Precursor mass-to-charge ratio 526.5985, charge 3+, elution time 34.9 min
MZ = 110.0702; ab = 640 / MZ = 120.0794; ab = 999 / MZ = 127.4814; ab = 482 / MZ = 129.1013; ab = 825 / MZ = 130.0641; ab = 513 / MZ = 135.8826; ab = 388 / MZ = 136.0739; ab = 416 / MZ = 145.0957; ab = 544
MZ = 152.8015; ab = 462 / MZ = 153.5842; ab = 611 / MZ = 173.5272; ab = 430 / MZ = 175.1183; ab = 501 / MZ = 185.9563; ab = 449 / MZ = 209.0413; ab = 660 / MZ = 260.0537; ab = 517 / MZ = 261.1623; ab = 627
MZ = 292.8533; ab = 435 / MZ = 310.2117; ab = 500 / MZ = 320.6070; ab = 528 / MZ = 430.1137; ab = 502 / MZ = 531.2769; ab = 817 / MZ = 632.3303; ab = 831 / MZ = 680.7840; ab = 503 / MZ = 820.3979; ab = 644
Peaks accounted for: 175.1183 [y(1) +R], 632.3303 [y(6)], 820.3979 [y(8) +GM], 531.2769 [b(4)]
Possible peptides: {"RLM[Oxidation]NVQGMTEGGLR": "90%"}
Elemental formula: C63H112N22O21S2
Theoretical neutral mass: 1576.7814 Da
Explained intensity: 20%
Cleavages seen: 4 of 13
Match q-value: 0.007
Protein's organism: Nitrospira moscoviensis
Stretches of unproven order: R1-N4, V5-Q6, G7-M8, T9-L13

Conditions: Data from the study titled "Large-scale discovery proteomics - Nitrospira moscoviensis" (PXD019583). organism=Nitrospira moscoviensis. Sample conditions: run type: fraction series; strain: M-1; genome: NZ_CP011801.1; material: cells; medium: NOB mineral salts medium with nitrite; setting: membrane bioreactor, steady state; extract: soluble protein fraction, high pH reversed-phase fractionated; fraction: high pH fraction 6. Proteolysis was carried out with trypsin. The measurements were made on Q Exactive.